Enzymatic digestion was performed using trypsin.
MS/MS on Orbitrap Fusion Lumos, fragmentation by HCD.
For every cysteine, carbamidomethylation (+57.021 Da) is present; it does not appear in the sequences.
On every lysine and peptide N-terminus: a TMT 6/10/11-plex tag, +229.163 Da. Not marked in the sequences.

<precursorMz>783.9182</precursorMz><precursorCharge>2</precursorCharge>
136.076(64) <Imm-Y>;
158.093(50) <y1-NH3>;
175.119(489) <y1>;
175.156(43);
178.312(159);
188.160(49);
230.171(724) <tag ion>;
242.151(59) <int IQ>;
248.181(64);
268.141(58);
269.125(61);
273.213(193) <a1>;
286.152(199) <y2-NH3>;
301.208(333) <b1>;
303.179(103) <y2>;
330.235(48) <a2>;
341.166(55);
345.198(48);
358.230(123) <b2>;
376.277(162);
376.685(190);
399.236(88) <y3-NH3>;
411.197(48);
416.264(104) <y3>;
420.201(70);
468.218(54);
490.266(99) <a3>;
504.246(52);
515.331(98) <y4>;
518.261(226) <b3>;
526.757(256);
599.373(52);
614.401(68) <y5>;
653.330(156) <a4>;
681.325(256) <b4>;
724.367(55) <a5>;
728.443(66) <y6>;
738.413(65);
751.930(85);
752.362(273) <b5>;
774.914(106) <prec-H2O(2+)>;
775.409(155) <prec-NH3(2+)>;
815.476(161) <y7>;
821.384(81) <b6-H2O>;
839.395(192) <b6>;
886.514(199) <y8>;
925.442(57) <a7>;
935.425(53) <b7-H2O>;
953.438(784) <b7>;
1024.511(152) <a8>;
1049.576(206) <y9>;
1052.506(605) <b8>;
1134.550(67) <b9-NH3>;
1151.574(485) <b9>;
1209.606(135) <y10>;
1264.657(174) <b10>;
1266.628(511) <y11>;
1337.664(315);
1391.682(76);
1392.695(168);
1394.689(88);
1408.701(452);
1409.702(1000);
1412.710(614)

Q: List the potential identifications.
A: AGCYASNVVIQR
How sure: high